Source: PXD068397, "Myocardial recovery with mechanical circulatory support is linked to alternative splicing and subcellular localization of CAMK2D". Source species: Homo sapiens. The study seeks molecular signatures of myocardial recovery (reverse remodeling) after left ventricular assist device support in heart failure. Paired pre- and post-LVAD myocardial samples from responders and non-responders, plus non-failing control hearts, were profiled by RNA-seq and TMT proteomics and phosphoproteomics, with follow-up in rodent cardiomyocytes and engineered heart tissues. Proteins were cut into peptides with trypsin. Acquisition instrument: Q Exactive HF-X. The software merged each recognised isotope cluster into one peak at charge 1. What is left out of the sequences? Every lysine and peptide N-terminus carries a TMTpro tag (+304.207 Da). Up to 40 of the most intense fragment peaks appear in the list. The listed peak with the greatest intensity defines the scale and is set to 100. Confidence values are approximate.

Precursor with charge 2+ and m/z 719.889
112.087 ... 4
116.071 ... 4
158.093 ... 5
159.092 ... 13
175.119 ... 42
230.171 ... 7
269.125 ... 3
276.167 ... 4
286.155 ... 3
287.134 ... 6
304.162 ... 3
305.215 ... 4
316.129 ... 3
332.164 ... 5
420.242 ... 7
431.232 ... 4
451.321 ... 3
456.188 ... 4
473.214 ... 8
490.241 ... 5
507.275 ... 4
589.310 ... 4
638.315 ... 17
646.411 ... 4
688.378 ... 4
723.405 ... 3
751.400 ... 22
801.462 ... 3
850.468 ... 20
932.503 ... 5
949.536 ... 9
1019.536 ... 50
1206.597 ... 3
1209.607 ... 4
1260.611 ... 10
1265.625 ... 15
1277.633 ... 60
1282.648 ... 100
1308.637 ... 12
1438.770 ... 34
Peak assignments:
175.119  y1 +R
304.162  y2 +E
490.241  y3 +W
589.310  y4 +V
688.378  y5 +V
801.462  y6 +I
932.503  y7 +M
1019.536  y8 +S
420.242  b1 +D
507.275  b2 +S
638.315  b3 +M
751.400  b4 +I
850.468  b5 +V
949.536  b6 +V
158.093  y1-NH3
287.134  y2-NH3
473.214  y3-NH3
723.405  a4
1438.770  p
286.155  int VW
316.129  int WE
332.164  int SMI
431.232  int SMIV
112.087  imm(R-NH3)
159.092  imm(W)
305.215  cleaved tag
Putative peptide: DSMIVVWER
Posterior probability: 99%
Also possible: none close
Chemical formula: C58[13C]7H104N14[15N]2O18S | Calculated monoisotopic mass: 1437.7611 Da | Cleavages seen: 8 of 8 | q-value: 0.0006 | Taxon: Homo sapiens | Order taken from the database: none